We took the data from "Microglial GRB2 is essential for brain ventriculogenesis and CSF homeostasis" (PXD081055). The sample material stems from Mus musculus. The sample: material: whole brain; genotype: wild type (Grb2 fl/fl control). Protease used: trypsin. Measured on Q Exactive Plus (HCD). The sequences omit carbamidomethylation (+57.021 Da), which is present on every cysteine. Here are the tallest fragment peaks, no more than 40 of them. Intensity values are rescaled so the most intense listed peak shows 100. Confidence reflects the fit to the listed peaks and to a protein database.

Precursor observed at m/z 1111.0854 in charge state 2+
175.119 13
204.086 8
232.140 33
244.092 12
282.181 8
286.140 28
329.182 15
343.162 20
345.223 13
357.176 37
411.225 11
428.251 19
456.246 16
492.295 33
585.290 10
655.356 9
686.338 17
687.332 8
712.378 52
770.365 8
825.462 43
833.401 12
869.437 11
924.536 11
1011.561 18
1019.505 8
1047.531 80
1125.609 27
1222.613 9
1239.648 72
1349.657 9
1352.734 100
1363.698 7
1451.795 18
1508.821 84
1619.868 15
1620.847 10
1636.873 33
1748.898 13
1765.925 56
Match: LGDAVEQGVINNSVLGYFIGR
Estimated probability: 0.99
Mods: none
Calculated mass: 2220.1539 Da
Intensity explained: 82%
Protein match: Glycine--tRNA ligase (Gars1, Q9CZD3)
Taxon: Mus musculus
Stretches of unproven order: L1-D3
Matched peaks: 175.119: y(1), 232.140: y(2), 244.092: int. GDA, 286.140: b(3), 329.182: a(4), 343.162: int. GDAV, 345.223: y(3), 357.176: b(4), 428.251: a(5), 456.246: b(5), 492.295: y(4), 585.290: b(6), 655.356: y(5), 712.378: y(6), 770.365: b(8), 825.462: y(7), 869.437: b(9), 924.536: y(8), 1011.561: y(9), 1125.609: y(10), 1222.613: y(11)-NH3, 1239.648: y(11), 1352.734: y(12), 1451.795: y(13), 1508.821: y(14), 1619.868: y(15)-NH3, 1636.873: y(15), 1748.898: y(16)-NH3, 1765.925: y(16)